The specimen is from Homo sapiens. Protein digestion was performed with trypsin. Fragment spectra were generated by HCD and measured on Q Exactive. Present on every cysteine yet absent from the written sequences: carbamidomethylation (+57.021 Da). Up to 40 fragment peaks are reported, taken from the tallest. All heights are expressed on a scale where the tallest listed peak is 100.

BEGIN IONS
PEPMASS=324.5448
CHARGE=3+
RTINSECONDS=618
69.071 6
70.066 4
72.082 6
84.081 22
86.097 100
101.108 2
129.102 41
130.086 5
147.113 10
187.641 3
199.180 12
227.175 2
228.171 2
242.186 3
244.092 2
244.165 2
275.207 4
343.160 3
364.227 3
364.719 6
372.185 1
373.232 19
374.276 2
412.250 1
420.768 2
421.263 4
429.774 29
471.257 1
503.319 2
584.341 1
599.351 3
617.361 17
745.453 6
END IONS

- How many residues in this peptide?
  Length: 8 residues.

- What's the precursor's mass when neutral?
  Evaluating 3 × (m/z − 1.00728) gives 970.613 Da.

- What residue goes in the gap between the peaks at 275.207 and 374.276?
  The gap equals 99.069 and corresponds to valine (V), which has a residue mass of 99.068.

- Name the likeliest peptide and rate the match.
  IIKNEVKK, probability 0.90

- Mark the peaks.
  72.082 V immonium, 84.081 K-NH3 immonium, 86.097 L/I immonium, 101.108 K immonium, 129.102 y1-H2O, 130.086 y1-NH3, 147.113 y1, 187.641 y3 2+, 199.180 a2, 227.175 b2, 228.171 internal VK, 242.186 internal IK, 244.092 internal NE, 275.207 y2, 343.160 internal NEV, 364.227 y6-H2O 2+, 364.719 y6-NH3 2+, 372.185 internal KNE, 373.232 y6 2+, 374.276 y3, 420.768 y7-H2O 2+, 421.263 y7-NH3 2+, 429.774 y7 2+, 471.257 internal KNEV, 503.319 y4, 599.351 y5-H2O, 617.361 y5, 745.453 y6